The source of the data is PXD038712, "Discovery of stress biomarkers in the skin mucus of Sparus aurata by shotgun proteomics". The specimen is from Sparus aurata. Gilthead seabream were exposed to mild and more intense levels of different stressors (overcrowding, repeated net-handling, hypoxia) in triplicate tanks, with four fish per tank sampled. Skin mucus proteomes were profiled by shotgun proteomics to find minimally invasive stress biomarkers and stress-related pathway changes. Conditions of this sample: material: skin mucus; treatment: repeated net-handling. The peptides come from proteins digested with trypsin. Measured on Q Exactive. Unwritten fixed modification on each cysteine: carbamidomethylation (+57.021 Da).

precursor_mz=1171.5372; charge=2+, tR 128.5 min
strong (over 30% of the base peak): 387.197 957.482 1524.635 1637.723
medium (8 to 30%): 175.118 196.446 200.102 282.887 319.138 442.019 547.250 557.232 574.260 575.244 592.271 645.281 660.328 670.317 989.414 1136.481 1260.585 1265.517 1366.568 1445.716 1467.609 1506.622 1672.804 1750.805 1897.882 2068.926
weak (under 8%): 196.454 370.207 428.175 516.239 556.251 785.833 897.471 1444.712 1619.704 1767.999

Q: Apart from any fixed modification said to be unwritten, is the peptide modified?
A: Negative.

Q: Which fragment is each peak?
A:
1524.635	y13
1637.723	y14
387.197	y3
1750.805	y15
1467.609	y12
1366.568	y11
592.271	b6
1136.481	y9
175.118	y1
1506.622	y13-H2O
575.244	b6-NH3
645.281	y5
1897.882	y16
1265.517	y10
989.414	y8
319.138	GNF internal
574.260	b6-H2O
2068.926	y18
428.175	b5-NH3
516.239	y4
1619.704	y14-H2O

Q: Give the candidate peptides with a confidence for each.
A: SSVGNFILGTTEFNTEEEPDR
Confidence in the match: 99%

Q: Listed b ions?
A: b6.